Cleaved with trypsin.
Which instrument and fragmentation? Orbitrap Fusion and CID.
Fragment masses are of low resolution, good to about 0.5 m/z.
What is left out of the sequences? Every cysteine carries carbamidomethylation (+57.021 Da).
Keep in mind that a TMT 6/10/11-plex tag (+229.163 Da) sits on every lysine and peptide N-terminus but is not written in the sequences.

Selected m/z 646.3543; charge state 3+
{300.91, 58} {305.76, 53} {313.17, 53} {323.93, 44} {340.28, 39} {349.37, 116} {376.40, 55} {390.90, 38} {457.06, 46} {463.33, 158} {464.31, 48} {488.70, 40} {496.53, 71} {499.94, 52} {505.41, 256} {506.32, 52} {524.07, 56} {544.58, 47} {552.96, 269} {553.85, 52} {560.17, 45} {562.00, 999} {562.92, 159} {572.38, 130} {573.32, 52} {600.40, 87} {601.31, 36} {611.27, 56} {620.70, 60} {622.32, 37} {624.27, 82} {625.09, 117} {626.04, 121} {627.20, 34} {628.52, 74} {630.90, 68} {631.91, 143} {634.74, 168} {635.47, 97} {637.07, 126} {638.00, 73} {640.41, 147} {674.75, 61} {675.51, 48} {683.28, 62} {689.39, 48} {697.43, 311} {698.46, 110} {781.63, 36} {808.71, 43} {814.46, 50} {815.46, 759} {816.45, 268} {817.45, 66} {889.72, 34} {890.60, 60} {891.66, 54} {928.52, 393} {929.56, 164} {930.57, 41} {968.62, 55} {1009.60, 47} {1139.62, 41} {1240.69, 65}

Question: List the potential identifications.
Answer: VQDQDLPNTPHSK
Conf.: almost certain

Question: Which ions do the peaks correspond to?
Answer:
- 376.40: y1
- 463.33: y2
- 600.40: y3
- 697.43: y4
- 349.37: y4²⁺
- 1009.60: y7
- 505.41: y7²⁺
- 562.00: y8²⁺
- 572.38: b3
- 815.46: b5
- 928.52: b6
- 1139.62: b8
- 1240.69: b9
- 552.96: y8-H2O²⁺
- 640.41: p-H2O³⁺
- 464.31: y2 isotope
- 573.32: b3 isotope
- 601.31: y3 isotope
- 698.46: y4 isotope
- 816.45: b5 isotope
- 929.56: b6 isotope